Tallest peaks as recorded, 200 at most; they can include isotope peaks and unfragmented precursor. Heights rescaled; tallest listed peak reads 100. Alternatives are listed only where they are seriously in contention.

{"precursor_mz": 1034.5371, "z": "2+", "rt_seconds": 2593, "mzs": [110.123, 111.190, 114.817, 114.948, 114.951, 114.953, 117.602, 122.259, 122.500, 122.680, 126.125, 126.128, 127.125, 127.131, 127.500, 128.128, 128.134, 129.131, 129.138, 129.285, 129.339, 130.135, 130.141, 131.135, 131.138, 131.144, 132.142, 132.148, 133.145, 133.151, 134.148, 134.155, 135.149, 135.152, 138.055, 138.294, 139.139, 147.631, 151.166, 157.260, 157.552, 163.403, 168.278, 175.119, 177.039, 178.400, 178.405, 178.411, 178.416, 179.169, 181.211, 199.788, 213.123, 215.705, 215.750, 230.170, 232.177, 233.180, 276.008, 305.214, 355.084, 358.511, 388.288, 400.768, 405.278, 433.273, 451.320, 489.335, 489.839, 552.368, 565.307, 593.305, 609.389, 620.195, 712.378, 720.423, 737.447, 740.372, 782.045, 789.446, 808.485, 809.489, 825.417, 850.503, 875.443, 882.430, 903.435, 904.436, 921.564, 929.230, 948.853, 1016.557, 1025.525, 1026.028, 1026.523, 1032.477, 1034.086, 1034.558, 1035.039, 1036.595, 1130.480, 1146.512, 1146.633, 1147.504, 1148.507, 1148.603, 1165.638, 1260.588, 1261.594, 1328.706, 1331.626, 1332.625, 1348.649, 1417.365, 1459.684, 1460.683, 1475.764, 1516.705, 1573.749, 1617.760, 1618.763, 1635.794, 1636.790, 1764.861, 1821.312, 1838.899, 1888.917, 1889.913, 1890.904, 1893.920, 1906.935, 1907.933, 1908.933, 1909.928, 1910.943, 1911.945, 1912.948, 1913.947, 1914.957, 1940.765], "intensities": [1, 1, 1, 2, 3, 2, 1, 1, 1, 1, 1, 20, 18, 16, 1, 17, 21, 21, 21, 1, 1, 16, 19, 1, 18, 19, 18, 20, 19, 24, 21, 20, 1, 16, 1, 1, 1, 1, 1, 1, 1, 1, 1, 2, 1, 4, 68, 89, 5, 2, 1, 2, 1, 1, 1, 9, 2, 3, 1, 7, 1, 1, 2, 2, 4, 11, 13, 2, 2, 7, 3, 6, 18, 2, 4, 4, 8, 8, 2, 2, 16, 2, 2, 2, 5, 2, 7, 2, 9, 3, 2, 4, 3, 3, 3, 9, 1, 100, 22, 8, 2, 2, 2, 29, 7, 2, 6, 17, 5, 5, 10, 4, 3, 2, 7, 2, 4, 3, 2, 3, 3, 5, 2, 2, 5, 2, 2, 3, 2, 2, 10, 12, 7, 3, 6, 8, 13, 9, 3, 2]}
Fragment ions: 451.320 = y1 | 552.368 = y2 | 609.389 = y3 | 737.447 = y4 | 808.485 = y5 | 921.564 = y6 | 1036.595 = y7 | 1165.638 = y8 | 1328.706 = y9 | 1475.764 = y10 | 1635.794 = y11 | 433.273 = b1 | 593.305 = b2 | 740.372 = b3 | 903.435 = b4 | 1032.477 = b5 | 1147.504 = b6 | 1260.588 = b7 | 1331.626 = b8 | 1459.684 = b9 | 1516.705 = b10 | 1617.760 = b11 | 720.423 = y4-NH3 | 1148.603 = y8-NH3 | 1130.480 = b6-NH3 | 405.278 = a1 | 565.307 = a2 | 712.378 = a3 | 875.443 = a4 | 1025.525 = precursor-H2O++ | 305.214 = tag ion | 126.125 = reporter ion | 126.128 = reporter ion | 127.125 = reporter ion | 127.131 = reporter ion | 128.128 = reporter ion | 128.134 = reporter ion | 129.131 = reporter ion | 129.138 = reporter ion | 130.135 = reporter ion | 130.141 = reporter ion | 131.135 = reporter ion | 131.138 = reporter ion | 131.144 = reporter ion | 132.142 = reporter ion | 132.148 = reporter ion | 133.145 = reporter ion | 133.151 = reporter ion | 134.148 = reporter ion | 134.155 = reporter ion | 135.149 = reporter ion | 135.152 = reporter ion | 809.489 = y5 13C | 904.436 = b4 13C | 1026.028 = precursor-H2O++ 13C | 1026.523 = precursor-H2O++ 13C2 | 1148.507 = b6 13C | 1261.594 = b7 13C | 1332.625 = b8 13C | 1460.683 = b9 13C | 1618.763 = b11 13C | 1636.790 = y11 13C
Hits:
1) (+304.21)-QC(+57.02)FYEDIAQGTK(+304.21)	firm
Modified residues: a TMTpro tag on the N-terminus, carbamidomethylation on C2 and a TMTpro tag on K12; Chemical formula: C79[13C]14H144N18[15N]4O28S; Monoisotopic mass: 2067.0592 Da; Mass error: +0.2 ppm; Bonds covered: 11 of 11; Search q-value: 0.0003; Measured neutral mass: 2067.060 Da

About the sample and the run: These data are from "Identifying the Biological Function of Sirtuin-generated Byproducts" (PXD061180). The sample material stems from Homo sapiens. Sample conditions: strain: HCT116; material: cell lysate; extract: soluble fraction after 48-58 °C heat gradient; multiplexed treatments: water control, O-acetyl-ADP-ribose, ADP-ribose, nicotinamide, NAD, AMP (1 mM each). The protease used was trypsin. Acquisition details: instrument Orbitrap Fusion Lumos, fragmentation HCD.